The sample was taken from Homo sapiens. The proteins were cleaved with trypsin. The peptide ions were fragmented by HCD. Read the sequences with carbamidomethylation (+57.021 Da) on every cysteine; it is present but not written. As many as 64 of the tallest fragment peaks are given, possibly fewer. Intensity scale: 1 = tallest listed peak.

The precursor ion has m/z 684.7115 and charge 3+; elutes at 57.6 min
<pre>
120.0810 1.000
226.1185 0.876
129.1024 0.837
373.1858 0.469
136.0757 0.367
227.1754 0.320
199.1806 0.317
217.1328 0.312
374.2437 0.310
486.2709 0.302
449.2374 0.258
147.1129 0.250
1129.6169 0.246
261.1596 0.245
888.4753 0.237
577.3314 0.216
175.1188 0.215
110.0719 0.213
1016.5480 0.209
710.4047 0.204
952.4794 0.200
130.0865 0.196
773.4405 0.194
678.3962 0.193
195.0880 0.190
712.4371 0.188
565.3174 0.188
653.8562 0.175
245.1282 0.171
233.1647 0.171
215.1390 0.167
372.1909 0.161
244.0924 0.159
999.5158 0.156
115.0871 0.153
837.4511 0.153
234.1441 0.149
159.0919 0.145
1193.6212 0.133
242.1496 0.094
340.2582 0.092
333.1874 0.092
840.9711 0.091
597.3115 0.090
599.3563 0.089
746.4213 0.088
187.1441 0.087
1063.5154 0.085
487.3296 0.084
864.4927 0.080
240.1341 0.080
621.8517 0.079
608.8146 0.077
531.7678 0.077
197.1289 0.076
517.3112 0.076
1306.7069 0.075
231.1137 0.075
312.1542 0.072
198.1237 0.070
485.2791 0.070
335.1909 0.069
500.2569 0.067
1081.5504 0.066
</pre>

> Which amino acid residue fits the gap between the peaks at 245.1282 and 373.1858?
Measured gap 128.0576 versus residue mass 128.0586: a match to glutamine (Q).

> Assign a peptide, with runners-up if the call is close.
FPQFILLLQDM(+15.99)LKNTSK 99%

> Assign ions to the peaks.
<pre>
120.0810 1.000 Imm-F
226.1185 0.876 ?
129.1024 0.837 y1-H2O
373.1858 0.469 b3
136.0757 0.367 ?
227.1754 0.320 ?
199.1806 0.317 ?
217.1328 0.312 a2
374.2437 0.310 int(FIL)
486.2709 0.302 int(PQFI)
449.2374 0.258 y4
147.1129 0.250 y1
1129.6169 0.246 y10-CH4SO
261.1596 0.245 ?
888.4753 0.237 y8-CH4SO
577.3314 0.216 y5
175.1188 0.215 ?
110.0719 0.213 ?
1016.5480 0.209 ?
710.4047 0.204 y12 2+
952.4794 0.200 y8
130.0865 0.196 y1-NH3
773.4405 0.194 ?
678.3962 0.193 y12-CH4SO 2+
195.0880 0.190 ?
712.4371 0.188 int(PQFILL)
565.3174 0.188 y10-CH4SO 2+
653.8562 0.175 y11 2+
245.1282 0.171 b2
233.1647 0.171 ?
215.1390 0.167 ?
372.1909 0.161 ?
244.0924 0.159 ?
999.5158 0.156 ?
115.0871 0.153 ?
837.4511 0.153 y7
234.1441 0.149 y2
159.0919 0.145 y3-H2O 2+
1193.6212 0.133 y10
242.1496 0.094 ?
340.2582 0.092 int(ILL)
333.1874 0.092 ?
840.9711 0.091 ?
597.3115 0.090 y10 2+
599.3563 0.089 int(PQFIL)
746.4213 0.088 b6
187.1441 0.087 ?
1063.5154 0.085 y9-NH3
487.3296 0.084 int(FILL)
864.4927 0.080 ?
240.1341 0.080 ?
621.8517 0.079 ?
608.8146 0.077 ?
531.7678 0.077 y9-H2O 2+
197.1289 0.076 ?
517.3112 0.076 ?
1306.7069 0.075 y11
231.1137 0.075 ?
312.1542 0.072 ?
198.1237 0.070 ?
485.2791 0.070 ?
335.1909 0.069 y3
500.2569 0.067 ?
1081.5504 0.066 ?
</pre>

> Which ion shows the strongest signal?
That's Imm-F at m/z 120.0810, in other words the immonium ion of phenylalanine.

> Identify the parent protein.
Rho guanine nucleotide exchange factor 10 (ARHGEF10, O15013), residues 567 to 583.

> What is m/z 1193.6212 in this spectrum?
That's y10 at m/z 1193.6212, in other words the last 10 residues (LQDMLKNTSK), charge 1+.